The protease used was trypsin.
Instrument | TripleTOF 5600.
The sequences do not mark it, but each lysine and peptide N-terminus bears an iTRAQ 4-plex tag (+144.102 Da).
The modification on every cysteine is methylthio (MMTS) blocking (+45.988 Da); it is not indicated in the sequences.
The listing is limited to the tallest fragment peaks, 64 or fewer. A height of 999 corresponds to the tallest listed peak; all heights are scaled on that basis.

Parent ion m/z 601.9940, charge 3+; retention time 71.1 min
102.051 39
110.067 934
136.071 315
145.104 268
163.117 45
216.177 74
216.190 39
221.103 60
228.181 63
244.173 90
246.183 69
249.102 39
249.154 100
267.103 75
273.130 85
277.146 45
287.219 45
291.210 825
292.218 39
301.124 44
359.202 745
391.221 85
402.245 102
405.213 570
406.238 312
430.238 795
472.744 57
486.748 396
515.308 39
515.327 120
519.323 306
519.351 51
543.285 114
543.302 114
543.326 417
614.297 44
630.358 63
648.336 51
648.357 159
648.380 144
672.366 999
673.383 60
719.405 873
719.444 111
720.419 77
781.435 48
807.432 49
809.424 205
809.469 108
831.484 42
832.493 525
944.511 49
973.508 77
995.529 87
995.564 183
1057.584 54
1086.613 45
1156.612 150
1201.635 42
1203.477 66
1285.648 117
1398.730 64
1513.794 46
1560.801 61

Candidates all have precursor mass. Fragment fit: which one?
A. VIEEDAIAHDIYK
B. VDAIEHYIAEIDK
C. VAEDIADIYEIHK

It is B, VDAIEHYIAEIDK.

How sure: very strong, 99%
Fragment matches: b5 (672.366) | y5 (719.405) | y1 (291.210) | b3 (430.238) | b2 (359.202) | b6²⁺ (405.213) | y6 (832.493) | b4 (543.326) | b7²⁺ (486.748) | y2 (406.238) | y3 (519.323) | b6 (809.424) | y7 (995.564) | y4 (648.357) | b9 (1156.612) | a4 (515.327) | b10 (1285.648) | b8²⁺ (543.285) | a3 (402.245) | b1 (244.173) | b11 (1398.730) | y4-H2O (630.358) | y12 (1560.801) | b12 (1513.794)